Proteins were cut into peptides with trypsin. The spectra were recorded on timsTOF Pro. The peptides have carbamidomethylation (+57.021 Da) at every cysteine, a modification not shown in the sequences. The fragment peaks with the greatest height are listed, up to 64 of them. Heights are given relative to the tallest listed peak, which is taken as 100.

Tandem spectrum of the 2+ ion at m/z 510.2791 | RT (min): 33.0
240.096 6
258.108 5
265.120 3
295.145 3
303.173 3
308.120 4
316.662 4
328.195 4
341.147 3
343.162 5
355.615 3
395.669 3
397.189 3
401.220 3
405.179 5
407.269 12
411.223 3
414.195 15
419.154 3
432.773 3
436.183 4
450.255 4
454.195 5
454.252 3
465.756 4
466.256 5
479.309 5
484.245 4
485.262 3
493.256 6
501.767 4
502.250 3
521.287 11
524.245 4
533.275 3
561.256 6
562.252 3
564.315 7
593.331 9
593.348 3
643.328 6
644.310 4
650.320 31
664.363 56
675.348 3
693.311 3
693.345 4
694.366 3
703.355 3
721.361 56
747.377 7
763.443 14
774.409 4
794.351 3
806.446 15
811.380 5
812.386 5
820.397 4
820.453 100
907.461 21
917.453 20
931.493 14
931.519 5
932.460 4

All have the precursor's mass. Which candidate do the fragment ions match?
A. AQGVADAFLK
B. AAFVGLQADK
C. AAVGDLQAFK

AQGVADAFLK (A). Matched b and y ions per candidate: 5 for A, 0 for B and 1 for C.

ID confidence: 99%
Fragment ions:
m/z 240.096: b3-NH3
m/z 258.108: internal ADA
m/z 343.162: internal GVAD
m/z 405.179: internal ADAF
m/z 407.269: y3
m/z 465.756: y9-H2O^2+
m/z 466.256: y9-NH3^2+
m/z 501.767: p-NH3^2+
m/z 524.245: b6-H2O
m/z 593.331: y5
m/z 664.363: y6
m/z 763.443: y7
m/z 820.453: y8
m/z 931.493: y9-NH3